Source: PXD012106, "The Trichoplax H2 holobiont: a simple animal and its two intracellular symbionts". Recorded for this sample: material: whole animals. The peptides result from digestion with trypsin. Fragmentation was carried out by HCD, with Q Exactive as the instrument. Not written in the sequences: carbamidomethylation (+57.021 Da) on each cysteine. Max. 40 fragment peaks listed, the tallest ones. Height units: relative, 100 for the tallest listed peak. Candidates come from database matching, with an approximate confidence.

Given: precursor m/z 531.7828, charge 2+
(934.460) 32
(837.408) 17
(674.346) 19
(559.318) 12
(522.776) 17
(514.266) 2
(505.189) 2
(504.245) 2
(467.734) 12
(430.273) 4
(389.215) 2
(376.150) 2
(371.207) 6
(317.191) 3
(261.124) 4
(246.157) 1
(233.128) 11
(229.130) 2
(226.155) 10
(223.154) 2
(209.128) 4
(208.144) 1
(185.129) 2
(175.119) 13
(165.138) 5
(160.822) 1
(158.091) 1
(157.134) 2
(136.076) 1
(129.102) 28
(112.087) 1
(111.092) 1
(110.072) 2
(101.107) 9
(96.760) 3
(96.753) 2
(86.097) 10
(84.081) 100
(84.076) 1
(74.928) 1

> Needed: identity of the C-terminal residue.
Arginine (R)

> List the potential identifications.
KPYDELAAR [99%]

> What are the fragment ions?
84.081 (imm(K-17)); 86.097 (imm(L/I)); 101.107 (a1); 112.087 (imm(R-17)); 136.076 (imm(Y)); 157.134 (int LA-28); 158.091 (y1-17); 175.119 (y1); 185.129 (int LA); 208.144 (b2-18); 209.128 (b2-17); 226.155 (b2); 229.130 (y2-17); 233.128 (int PY-28); 246.157 (y2); 261.124 (int PY); 317.191 (y3); 371.207 (b3-18); 376.150 (int PYD); 389.215 (b3); 430.273 (y4); 467.734 (y8^2); 504.245 (b4); 505.189 (int PYDE); 522.776 (parent-18^2); 559.318 (y5); 674.346 (y6); 837.408 (y7); 934.460 (y8)